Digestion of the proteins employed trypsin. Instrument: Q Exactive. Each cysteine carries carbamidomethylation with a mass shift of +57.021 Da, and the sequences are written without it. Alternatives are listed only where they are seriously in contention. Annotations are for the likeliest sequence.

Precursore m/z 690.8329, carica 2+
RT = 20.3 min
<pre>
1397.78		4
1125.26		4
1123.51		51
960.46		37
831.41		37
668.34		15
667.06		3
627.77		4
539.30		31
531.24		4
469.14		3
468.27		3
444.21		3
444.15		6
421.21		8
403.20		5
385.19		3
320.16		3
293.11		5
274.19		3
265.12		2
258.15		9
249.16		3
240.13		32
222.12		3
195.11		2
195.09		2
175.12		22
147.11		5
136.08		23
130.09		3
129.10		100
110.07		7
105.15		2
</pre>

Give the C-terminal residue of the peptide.
Arginine, symbol R.

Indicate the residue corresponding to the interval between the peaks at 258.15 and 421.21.
The residue matching the gap of 163.06 is tyrosine (Y), residue mass 163.06.

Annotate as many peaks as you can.
110.07 (Imm-H); 136.08 (Imm-Y); 175.12 (y1); 195.09 (internal GH); 240.13 (b2-H2O); 258.15 (b2); 265.12 (internal YE-CO); 274.19 (y2); 293.11 (internal YE); 403.20 (b3-H2O); 421.21 (b3); 468.27 (y4); 539.30 (y5); 668.34 (y6); 831.41 (y7); 960.46 (y8); 1123.51 (y9)

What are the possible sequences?
EKYEYEAGHVR [0.99]

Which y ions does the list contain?
y1, y2, y4, y5, y6, y7, y8 and y9.

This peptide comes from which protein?
Rhodanese domain-containing protein (HMPREF9195_00704, A0AA87TFB9, Treponema medium), residues 71 to 81.

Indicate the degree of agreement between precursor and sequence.
+3.1 ppm, based on a calculated m/z of 690.8308.